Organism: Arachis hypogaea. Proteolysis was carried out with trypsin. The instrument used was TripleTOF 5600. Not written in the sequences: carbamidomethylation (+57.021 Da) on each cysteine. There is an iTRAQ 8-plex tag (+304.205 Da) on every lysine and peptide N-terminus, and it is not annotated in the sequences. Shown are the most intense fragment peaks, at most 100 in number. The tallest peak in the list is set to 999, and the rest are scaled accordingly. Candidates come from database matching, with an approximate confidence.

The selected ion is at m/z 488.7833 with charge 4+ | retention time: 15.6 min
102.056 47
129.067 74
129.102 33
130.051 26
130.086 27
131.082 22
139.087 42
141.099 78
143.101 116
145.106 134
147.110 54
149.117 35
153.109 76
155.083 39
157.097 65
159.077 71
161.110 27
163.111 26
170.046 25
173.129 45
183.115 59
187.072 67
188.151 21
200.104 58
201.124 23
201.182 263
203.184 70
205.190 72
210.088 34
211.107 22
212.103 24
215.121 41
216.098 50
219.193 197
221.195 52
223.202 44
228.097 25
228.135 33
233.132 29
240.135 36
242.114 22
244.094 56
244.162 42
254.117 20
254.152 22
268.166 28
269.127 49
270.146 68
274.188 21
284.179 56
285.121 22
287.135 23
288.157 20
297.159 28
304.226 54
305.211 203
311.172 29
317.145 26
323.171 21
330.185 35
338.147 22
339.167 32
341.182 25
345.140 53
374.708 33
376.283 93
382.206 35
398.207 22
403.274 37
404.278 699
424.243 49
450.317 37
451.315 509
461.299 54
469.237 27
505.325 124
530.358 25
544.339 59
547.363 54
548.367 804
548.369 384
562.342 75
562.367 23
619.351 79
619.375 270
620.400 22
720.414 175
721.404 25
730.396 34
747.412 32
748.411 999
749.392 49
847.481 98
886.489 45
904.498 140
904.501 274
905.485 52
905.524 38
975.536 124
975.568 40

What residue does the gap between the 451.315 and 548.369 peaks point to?
The residue mass of proline (P) is 97.053, which matches the gap of 97.054.

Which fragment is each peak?
102.056 [imm. E] | 129.067 [GA internal] | 129.102 [VG-CO internal] | 131.082 [TG-CO internal] | 157.097 [VG internal] | 159.077 [TG internal] | 173.129 [SL-CO internal] | 183.115 [SL-H2O internal] | 187.072 [GE internal] | 200.104 [GAA internal] | 201.124 [SL internal] | 216.098 [TGG internal] | 228.135 [VGA internal] | 244.094 [GGE internal] | 270.146 [SSL-H2O internal] | 287.135 [GAAS internal] | 288.157 [SSL internal] | 305.211 [whole tag] | 317.145 [AASS internal] | 345.140 [TGGE internal] | 376.283 [a1] | 404.278 [b1] | 451.315 [y1] | 505.325 [b2] | 530.358 [y2-H2O] | 544.339 [b3-H2O] | 548.369 [y2] | 562.342 [b3] | 619.375 [b4] | 720.414 [a5] | 730.396 [b5-H2O] | 748.411 [b5] | 847.481 [b6] | 886.489 [b7-H2O] | 904.501 [b7] | 975.536 [b8]

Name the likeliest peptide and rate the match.
VTGGEVGAASSLAPK
ID confidence: confident, 99%

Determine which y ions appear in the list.
y1 and y2.

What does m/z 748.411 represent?
Peak at m/z 748.411, assigned b5: the first 5 residues (VTGGE), charge 1+.

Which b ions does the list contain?
b1, b2, b3, b4, b5, b6, b7 and b8.